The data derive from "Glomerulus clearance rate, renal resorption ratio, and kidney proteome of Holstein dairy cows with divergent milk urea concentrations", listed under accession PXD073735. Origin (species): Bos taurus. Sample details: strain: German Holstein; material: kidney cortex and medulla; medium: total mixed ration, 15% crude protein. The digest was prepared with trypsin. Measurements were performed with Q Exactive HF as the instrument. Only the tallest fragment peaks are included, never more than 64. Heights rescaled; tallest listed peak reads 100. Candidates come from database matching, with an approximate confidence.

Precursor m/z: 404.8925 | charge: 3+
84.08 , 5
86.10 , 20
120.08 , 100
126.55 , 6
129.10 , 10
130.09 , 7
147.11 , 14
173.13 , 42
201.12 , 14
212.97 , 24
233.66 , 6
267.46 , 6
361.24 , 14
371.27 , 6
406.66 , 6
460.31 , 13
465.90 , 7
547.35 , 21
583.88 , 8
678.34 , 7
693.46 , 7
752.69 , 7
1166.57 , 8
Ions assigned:
- y1+, 147.11
- y3+, 361.24
- y4+, 460.31
- y5+, 547.35
- b2+, 201.12
- y1-H2O+, 129.10
- y1-NH3+, 130.09
- a2+, 173.13
- immonium K-NH3, 84.08
- immonium L/I, 86.10
- immonium F, 120.08
Top hit: SIFNGFSVTLK
ID confidence: 0.99
Alternatives: none close
Modifications: none
Chemical formula: C57H89N13O16
Calculated mass: 1211.6550 Da
Intensity explained: 73%
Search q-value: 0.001
Source protein: Solute carrier family 25 member 3 (SLC25A3, P12234)
Residues: 102-112
Order taken from the database: S1-I2, F3-F6, T9-L10